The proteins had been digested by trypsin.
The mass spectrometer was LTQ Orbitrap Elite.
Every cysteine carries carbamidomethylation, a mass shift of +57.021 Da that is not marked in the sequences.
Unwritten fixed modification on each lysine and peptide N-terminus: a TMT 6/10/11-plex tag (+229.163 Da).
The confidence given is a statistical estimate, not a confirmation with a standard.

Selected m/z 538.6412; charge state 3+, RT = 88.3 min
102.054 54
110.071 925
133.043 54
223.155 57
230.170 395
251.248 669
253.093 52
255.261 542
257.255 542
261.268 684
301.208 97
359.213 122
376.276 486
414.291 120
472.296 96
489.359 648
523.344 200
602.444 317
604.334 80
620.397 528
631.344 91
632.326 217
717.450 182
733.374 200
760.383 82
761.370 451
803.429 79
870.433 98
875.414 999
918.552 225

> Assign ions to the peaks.
376.276 y1
489.359 y2
602.444 y3
301.208 b1
414.291 b2
631.344 b4
760.383 b5
875.414 b6
253.093 internal DH
102.054 immonium E
110.071 immonium H
133.043 immonium C(cam)
230.170 cleaved tag

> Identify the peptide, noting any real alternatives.
ALCGEDHIIK
Posterior probability: 0.99

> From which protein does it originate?
TAR DNA-binding protein 43 (MGAL_10B034277, A0A8B6BXQ6), residues 242 to 251; number of other genes with the same peptide: 1.